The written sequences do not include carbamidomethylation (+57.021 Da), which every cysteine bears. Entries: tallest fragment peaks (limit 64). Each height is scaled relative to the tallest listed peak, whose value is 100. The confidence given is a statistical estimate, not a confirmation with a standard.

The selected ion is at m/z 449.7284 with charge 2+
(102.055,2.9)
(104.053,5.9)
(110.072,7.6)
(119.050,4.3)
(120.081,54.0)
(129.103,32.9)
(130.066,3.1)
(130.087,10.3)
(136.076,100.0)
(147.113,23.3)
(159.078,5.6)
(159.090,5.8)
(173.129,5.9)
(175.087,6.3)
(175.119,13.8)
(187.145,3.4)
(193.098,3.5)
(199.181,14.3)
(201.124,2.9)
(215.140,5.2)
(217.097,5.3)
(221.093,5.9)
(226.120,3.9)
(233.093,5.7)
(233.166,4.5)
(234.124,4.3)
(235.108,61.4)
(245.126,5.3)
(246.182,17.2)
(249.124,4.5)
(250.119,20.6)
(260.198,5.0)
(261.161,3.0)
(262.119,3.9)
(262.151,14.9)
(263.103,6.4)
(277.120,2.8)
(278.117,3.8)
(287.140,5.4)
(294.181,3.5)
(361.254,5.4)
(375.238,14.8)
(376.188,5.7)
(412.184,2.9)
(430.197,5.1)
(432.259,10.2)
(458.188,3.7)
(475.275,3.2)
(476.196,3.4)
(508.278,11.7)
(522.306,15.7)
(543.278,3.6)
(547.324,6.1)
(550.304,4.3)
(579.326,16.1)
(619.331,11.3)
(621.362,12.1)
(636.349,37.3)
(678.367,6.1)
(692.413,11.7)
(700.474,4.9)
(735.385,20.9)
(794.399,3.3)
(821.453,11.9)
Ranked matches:
1. DFNFISR, very strong, 98%
Elemental formula: C41H59N11O12; Monoisotopic mass: 897.4345 Da; Explained intensity: 31%; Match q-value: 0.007; Precursor neutral mass: 897.442 Da; Residues the ladder does not order: D1-F2
Fragment matches:
235.11: a2
120.08: imm. F
636.35: y5
522.31: y4
262.15: y2
375.24: y3
175.12: y1
263.10: b2
245.13: y2-NH3

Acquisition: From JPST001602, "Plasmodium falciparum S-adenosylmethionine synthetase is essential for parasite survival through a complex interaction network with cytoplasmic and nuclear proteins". Sample conditions: organism: Plasmodium falciparum; strain: NF54; extract: streptavidin pull-down of biotinylated proteins; method: nanoLC-MS/MS Orbitrap Exploris 480 DDA positive mode. The sample was digested using trypsin. Note that fragmentation was by HCD.